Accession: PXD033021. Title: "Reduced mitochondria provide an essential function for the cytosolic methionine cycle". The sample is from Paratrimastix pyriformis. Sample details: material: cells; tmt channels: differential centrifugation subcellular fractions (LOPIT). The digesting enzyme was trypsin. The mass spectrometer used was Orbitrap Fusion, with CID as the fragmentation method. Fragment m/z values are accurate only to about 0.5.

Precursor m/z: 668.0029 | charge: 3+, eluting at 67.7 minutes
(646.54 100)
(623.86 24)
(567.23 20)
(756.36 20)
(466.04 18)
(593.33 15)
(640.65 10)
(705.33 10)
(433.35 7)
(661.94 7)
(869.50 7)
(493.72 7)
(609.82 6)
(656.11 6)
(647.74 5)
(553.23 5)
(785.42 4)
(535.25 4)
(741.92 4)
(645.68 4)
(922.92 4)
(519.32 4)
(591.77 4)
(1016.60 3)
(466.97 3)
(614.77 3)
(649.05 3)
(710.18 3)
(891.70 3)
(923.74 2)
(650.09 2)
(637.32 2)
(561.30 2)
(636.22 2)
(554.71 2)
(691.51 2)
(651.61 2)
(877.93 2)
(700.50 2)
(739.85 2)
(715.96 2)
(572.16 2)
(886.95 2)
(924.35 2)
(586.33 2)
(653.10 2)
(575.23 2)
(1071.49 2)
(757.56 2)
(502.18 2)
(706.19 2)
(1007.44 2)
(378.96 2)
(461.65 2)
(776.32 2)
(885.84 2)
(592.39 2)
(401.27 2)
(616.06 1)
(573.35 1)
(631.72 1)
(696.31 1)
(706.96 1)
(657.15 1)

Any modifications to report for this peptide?
Yes, a TMT 6/10/11-plex tag on the N-terminus, oxidation on M3, carbamidomethylation on C11 and a TMT 6/10/11-plex tag on K13.

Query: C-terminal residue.
Lysine (K)

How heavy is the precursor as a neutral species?
That works out to 2000.987 Da: (m/z − 1.00728) × 3.

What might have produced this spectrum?
(tmt)-EGM(ox)HTGQFIYC(cam)GK(tmt) (0.98)

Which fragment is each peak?
433.35 y2, 593.33 y3, 756.36 y4, 869.50 y5, 1016.60 y6, 700.50 b4, 493.72 b7++, 567.23 b8++, 623.86 b9++, 705.33 b10++, 535.25 a3

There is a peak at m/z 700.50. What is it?
The identity of the m/z 700.50 peak is b4: the first 4 residues (EGMH), charge 1+.

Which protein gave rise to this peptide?
60S ribosomal protein L8-3 (PAPYR_2809, A0ABQ8UP62), residues 573 to 585.

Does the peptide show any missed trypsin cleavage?
No site was missed.

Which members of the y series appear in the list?
y2, y3, y4, y5 and y6.